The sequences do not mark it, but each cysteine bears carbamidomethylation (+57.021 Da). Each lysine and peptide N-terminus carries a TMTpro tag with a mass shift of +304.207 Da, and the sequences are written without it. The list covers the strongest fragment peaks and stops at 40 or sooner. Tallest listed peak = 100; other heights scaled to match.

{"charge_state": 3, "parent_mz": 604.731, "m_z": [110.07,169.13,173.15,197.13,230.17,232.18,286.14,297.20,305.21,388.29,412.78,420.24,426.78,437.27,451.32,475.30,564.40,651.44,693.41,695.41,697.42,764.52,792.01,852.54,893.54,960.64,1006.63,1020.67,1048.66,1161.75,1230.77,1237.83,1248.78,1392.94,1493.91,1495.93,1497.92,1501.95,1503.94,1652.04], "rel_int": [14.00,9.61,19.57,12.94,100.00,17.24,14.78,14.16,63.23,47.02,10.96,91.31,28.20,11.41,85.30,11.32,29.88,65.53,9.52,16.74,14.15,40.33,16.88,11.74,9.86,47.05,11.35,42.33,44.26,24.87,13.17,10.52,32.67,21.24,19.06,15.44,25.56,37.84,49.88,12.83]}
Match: DKPVLSLK (prob. 0.99)
Mods: only the fixed ones; Chemical formula: C65[13C]21H149N13[15N]6O21; Calculated monoisotopic mass: 1811.1702 Da; Cleavages seen: 7 of 7; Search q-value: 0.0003; Protein: F-box/LRR-repeat protein 4 (FBXL4, Q9UKA2); Species: Homo sapiens; Stretches of unproven order: none
Fragment matches:
- 420.24: b1
- 451.32: y1
- 651.44: y3
- 305.21: whole tag
- 960.64: y6
- 1048.66: b4
- 1020.67: a4
- 764.52: y4
- 1248.78: b6
- 564.40: y2
- 426.78: b2²⁺
- 1161.75: b5
- 1392.94: y7
- 1230.77: b6-H2O
- 197.13: PV internal
- 852.54: b2
- 475.30: b3²⁺
- 169.13: PV-CO internal

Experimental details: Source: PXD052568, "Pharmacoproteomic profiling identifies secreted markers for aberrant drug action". Biological source: Homo sapiens. Sample conditions: strain: HepaRG. Protein cleavage by trypsin.